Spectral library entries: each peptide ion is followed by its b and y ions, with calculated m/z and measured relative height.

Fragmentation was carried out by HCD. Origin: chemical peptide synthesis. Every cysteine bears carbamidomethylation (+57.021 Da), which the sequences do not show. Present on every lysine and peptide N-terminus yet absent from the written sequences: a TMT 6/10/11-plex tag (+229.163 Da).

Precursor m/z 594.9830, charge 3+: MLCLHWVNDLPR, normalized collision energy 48
175.119 42 <y1>
193.132 1 <y3++>
272.172 29 <y2>
361.211 100 <b1>
385.256 38 <y3>
442.738 2 <b5++>
474.295 81 <b2>
500.283 3 <y4>
614.326 7 <y5>
634.325 85 <b3>
713.394 11 <y6>
747.409 18 <b4>
884.468 2 <b5>
899.473 6 <y7>

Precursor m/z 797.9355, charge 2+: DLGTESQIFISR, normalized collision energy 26
175.119 43 <y1>
262.151 15 <y2>
345.197 100 <b1>
375.235 9 <y3>
458.281 47 <b2>
515.303 23 <b3>
522.303 16 <y4>
616.350 13 <b4>
745.393 62 <b5>
832.425 12 <b6>
850.478 55 <y7>
960.484 33 <b7>
979.521 14 <y8>
1073.568 38 <b8>
1080.568 11 <y9>
1137.590 62 <y10>
1220.636 34 <b9>
1250.674 71 <y11>
1333.720 14 <b10>
1420.752 26 <b11>

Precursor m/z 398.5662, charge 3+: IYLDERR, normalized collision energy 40
166.114 26 <y2++>
175.119 88 <y1>
230.635 100 <y3++>
288.148 3 <y4++>
331.220 3 <y2>
343.254 69 <b1>
344.690 2 <y5++>
426.222 10 <y6++>
460.263 4 <y3>
506.318 34 <b2>
575.290 1 <y4>
619.402 5 <b3>
734.429 12 <b4>
863.471 1 <b5>

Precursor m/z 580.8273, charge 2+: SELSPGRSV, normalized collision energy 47
118.086 6 <y1>
205.118 19 <y2>
317.202 25 <b1>
361.219 6 <y3>
418.241 32 <y4>
446.245 100 <b2>
478.772 10 <b7++>
515.294 25 <y5>
522.288 5 <b8++>
559.329 66 <b3>
602.326 12 <y6>
646.361 71 <b4>
715.410 21 <y7>
743.414 1 <b5>
800.435 9 <b6>
844.452 7 <y8>

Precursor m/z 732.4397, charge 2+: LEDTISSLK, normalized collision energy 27
343.254 41 <b1>
376.276 54 <y1>
472.297 29 <b2>
489.360 11 <y2>
576.392 17 <y3>
587.324 100 <b3>
663.424 41 <y4>
688.371 20 <b4>
776.508 13 <y5>
801.456 24 <b5>
877.556 72 <y6>
888.488 10 <b6>
975.520 7 <b7>
992.583 20 <y7>
1088.604 9 <b8>
1121.625 22 <y8>

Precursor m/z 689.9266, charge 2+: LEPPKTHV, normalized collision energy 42
255.145 16 <y2>
343.254 61 <b1>
356.193 7 <y3>
405.755 4 <y5++>
454.282 12 <y6++>
472.297 100 <b2>
512.334 14 <b5++>
562.858 7 <b6++>
569.350 15 <b3>
631.387 11 <b7++>
713.451 9 <y4>
810.503 28 <y5>
907.556 78 <y6>
1036.599 7 <y7>

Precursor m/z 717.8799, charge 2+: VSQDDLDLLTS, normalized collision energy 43
106.050 2 <y1>
207.098 14 <y2>
329.239 31 <b1>
416.271 17 <b2>
544.329 15 <b3>
659.356 25 <b4>
774.383 76 <b5>
887.467 7 <b6>
1002.494 100 <b7>
1115.578 6 <b8>

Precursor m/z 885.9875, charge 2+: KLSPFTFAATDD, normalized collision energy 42
134.045 7 <y1>
249.072 26 <y2>
350.119 6 <y3>
566.860 100 <b6++>
587.428 63 <b1>
640.394 19 <b7++>
675.913 7 <b8++>
700.512 26 <b2>
787.544 29 <b3>
1031.665 9 <b5>
1132.713 8 <b6>
1279.781 1 <b7>

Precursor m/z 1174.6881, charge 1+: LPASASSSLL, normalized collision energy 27
343.254 90 <b1>
440.307 5 <b2>
506.282 1 <y5>
511.344 24 <b3>
577.319 1 <y6>
598.376 24 <b4>
664.351 2 <y7>
669.413 36 <b5>
756.445 26 <b6>
832.441 100 <y9>
843.477 27 <b7>
930.509 39 <b8>
1043.593 61 <b9>